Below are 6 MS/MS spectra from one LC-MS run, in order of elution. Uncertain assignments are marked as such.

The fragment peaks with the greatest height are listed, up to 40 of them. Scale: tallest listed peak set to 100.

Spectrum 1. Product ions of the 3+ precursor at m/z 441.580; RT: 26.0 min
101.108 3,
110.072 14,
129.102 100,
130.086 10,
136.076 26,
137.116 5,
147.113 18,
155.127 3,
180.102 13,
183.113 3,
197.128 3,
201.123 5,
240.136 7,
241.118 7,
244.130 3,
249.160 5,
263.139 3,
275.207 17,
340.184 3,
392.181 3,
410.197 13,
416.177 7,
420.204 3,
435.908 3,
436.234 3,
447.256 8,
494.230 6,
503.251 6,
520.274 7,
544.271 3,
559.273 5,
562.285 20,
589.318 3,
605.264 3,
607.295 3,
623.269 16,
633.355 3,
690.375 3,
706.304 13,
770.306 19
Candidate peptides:
* KEVYIKN(+0.98)GDKK | 90%
Fragment matches: 101.108 a1+ | 129.102 y1-H2O+ | 130.086 y1-NH3+ | 136.076 immonium Y | 147.113 y1+ | 240.136 b2-H2O+ | 241.118 b2-NH3+ | 275.207 y2+ | 340.184 b3-NH3+ | 392.181 internal EVY | 416.177 internal KN(+0.98)GD | 435.908 precursor-NH3+++ | 447.256 y4+ | 503.251 b4-NH3+ | 520.274 b4+ | 544.271 y5-H2O+ | 562.285 y5+ | 589.318 y10-NH3++ | 633.355 b5+ | 690.375 y6+

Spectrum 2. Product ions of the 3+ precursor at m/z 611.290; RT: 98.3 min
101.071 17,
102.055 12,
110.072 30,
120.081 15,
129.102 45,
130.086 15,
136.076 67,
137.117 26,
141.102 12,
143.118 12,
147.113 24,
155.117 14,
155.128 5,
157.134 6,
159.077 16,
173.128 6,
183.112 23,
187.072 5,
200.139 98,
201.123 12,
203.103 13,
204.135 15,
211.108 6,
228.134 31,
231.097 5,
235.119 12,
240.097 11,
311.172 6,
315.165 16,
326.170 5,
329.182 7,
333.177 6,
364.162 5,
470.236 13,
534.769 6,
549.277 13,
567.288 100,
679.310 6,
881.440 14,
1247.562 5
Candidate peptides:
* NLTEQN(+0.98)SYSNIPHEGK | 50%
* NLTEQ(+0.98)NSYSNIPHEGK | 25%
* NLTEQNSYSNIPHEGK isolated at M+1 | 25%
Fragment matches for the leading candidate: 101.071 immonium Q | 102.055 immonium E | 110.072 immonium H | 129.102 y1-H2O+ | 130.086 y1-NH3+ | 136.076 immonium Y | 147.113 y1+ | 159.077 internal EG-CO | 187.072 internal EG | 200.139 a2+ | 203.103 internal TE-CO | 204.135 y2+ | 211.108 b2-NH3+ | 228.134 b2+ | 231.097 internal TE | 235.119 internal PH | 311.172 b3-H2O+ | 315.165 y3-H2O+ | 329.182 b3+ | 333.177 y3+ | 364.162 internal PHE | 470.236 y4+ | 549.277 y5-H2O+ | 567.288 y5+ | 679.310 y12-NH3++ | 881.440 y8+ | 1247.562 b11-H2O+

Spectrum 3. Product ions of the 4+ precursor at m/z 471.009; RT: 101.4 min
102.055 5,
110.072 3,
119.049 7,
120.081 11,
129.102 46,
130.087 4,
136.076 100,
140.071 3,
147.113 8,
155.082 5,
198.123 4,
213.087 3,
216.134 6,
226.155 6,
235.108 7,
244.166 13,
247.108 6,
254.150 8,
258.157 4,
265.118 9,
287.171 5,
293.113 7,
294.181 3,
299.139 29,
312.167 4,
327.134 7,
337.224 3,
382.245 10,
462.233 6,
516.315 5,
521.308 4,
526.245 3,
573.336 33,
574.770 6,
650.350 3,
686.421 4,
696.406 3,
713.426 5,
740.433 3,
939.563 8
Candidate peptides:
* YYETGSIKPGVIGGSKPK | 90%
Fragment matches: 102.055 immonium E | 129.102 y1-H2O+ | 130.087 y1-NH3+ | 136.076 immonium Y | 147.113 y1+ | 155.082 internal PG | 198.123 internal SK-H2O | 216.134 internal SK | 226.155 y2-H2O+ | 244.166 y2+ | 254.150 internal PGV | 265.118 internal YE-CO | 287.171 y6++ | 293.113 internal YE | 299.139 a2+ | 327.134 b2+ | 382.245 internal KPGV | 516.315 y5+ | 573.336 y6+ | 686.421 y7+ | 713.426 y15++ | 939.563 y10+

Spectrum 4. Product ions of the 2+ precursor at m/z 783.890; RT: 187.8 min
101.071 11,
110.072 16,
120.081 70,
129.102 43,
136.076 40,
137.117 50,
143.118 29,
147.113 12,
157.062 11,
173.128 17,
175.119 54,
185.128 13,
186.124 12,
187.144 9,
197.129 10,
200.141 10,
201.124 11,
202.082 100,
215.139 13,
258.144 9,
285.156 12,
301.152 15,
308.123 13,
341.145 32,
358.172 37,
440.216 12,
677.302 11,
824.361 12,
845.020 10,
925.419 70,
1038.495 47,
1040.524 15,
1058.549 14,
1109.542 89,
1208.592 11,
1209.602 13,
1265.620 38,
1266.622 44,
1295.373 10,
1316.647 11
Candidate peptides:
* SNVGVALTFNC(+57.02)VER isolated at M+1 | 90%
Fragment matches: 120.081 immonium F | 175.119 y1+ | 185.128 internal AL | 187.144 internal LT-CO | 197.129 internal LT-H2O | 202.082 b2+ | 215.139 internal LT | 301.152 b3+ | 341.145 b4-NH3+ | 358.172 b4+ | 440.216 b5-NH3+ | 677.302 y5+ | 824.361 y6+ | 925.419 y7+ | 1038.495 y8+ | 1109.542 y9+ | 1208.592 y10+ | 1209.602 y10+ isotope | 1265.620 y11+ | 1266.622 y11+ isotope

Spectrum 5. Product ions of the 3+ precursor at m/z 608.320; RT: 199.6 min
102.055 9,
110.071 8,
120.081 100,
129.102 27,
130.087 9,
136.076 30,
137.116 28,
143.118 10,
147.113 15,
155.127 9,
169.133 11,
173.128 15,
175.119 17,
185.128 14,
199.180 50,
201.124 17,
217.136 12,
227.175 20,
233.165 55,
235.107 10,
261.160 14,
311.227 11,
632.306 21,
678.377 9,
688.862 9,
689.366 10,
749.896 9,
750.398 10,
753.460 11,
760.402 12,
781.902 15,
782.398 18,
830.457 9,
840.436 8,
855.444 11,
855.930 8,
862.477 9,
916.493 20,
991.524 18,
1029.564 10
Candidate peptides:
* IFGESIM(+15.99)IGVKPC(+57.02)IDK | 99%
Fragment matches: 102.055 immonium E | 120.081 immonium F | 129.102 y1-H2O+ | 130.087 y1-NH3+ | 147.113 y1+ | 173.128 internal SI-CO | 201.124 internal SI | 233.165 a2+ | 261.160 b2+ | 632.306 y5+ | 688.862 y12++ | 689.366 y12++ isotope | 749.896 y14-CH4SO++ | 750.398 y14-CH4SO++ isotope | 760.402 y6+ | 781.902 y14++ | 782.398 y14++ isotope | 855.444 y15++ | 916.493 y8+ | 1029.564 y9+

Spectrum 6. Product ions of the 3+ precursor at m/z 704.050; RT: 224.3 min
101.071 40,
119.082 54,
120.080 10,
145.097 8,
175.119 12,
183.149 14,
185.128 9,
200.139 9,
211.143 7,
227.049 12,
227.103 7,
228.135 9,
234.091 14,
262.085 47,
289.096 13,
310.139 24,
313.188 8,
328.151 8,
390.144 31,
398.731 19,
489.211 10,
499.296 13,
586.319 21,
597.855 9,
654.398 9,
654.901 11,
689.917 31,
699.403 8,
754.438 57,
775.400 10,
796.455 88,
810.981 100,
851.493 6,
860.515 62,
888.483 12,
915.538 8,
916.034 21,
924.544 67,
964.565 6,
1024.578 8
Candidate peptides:
* TC(+57.02)QVLEALNVLVNRPNIR isolated at M+1 | 90%
Fragment matches: 101.071 immonium Q | 175.119 y1+ | 185.128 internal AL | 200.139 internal QV-CO | 228.135 internal QV | 234.091 a2+ | 262.085 b2+ | 289.096 internal C(+57.02)Q | 390.144 b3+ | 489.211 b4+ | 499.296 y4+ | 597.855 y10++ | 654.398 y11++ | 654.901 y11++ isotope | 689.917 y12++ | 754.438 y13++ | 810.981 y14++ | 860.515 y15++ | 915.538 y16-H2O++ | 916.034 y16-NH3++ | 924.544 y16++ | 964.565 y8-NH3+

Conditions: The sample derives from Homo sapiens. Conditions of this sample: material: formalin-fixed paraffin-embedded tumor tissue; clinical group: diffuse large B-cell lymphoma; mixed: patient tumor and super-SILAC cell line standard; extract: tryptic peptides, strong anion exchange fractionation. Protease: trypsin. Precursor fragmentation: HCD.